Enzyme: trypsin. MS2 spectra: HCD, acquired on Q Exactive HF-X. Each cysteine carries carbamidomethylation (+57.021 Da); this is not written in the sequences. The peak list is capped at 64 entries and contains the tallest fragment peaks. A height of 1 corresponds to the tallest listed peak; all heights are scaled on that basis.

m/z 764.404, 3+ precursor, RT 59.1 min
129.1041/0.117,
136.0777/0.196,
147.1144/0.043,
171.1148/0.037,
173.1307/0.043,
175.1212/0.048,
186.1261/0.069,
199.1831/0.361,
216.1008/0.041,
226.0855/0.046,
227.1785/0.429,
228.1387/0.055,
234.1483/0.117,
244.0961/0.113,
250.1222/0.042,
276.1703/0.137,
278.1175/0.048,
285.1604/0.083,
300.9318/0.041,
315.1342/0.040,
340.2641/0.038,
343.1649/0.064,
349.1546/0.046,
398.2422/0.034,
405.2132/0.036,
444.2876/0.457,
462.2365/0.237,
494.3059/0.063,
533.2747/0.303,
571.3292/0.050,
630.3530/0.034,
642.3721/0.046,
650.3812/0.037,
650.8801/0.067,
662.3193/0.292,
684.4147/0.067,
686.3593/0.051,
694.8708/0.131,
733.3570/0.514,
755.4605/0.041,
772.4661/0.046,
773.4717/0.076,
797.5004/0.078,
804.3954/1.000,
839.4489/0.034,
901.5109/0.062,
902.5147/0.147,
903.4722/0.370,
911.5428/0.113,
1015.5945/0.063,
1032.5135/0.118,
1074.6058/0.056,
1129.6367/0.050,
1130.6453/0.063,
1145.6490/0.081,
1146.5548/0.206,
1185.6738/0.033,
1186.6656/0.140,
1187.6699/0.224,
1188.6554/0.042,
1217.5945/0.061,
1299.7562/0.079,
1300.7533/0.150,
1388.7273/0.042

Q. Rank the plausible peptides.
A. GKGIGSALLNYANEVAAEAGETR
How sure: almost certain, 99%
Close rivals: none close

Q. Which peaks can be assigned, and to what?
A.
| m/z | ion |
|---|---|
| 136.08 | imm Y |
| 171.11 | int GI |
| 175.12 | y1 |
| 186.13 | b2 |
| 216.10 | int GSA |
| 226.09 | int NE-H2O |
| 228.14 | int LN |
| 244.10 | int NE |
| 250.12 | int NY-CO |
| 276.17 | y2 |
| 278.12 | int NY |
| 315.13 | int ANE |
| 343.16 | int NEV |
| 349.15 | int NYA |
| 405.21 | y3 |
| 462.24 | y4 |
| 533.27 | y5 |
| 571.33 | b7 |
| 630.35 | b13++ |
| 662.32 | y6 |
| 684.41 | b8 |
| 686.36 | b14-NH3++ |
| 694.87 | b14++ |
| 733.36 | y7 |
| 797.50 | b9 |
| 804.40 | y8 |
| 903.47 | y9 |
| 911.54 | b10 |
| 1032.51 | y10 |
| 1074.61 | b11 |
| 1145.65 | b12 |
| 1146.55 | y11 |
| 1217.59 | y12 |
| 1388.73 | b14 |
Likely also present: LLLGNLENTLPLSK [z=2] - y1 147.11, b2 227.18, y2 234.15, b3 340.26, y4 444.29, y7 772.47, y8 901.51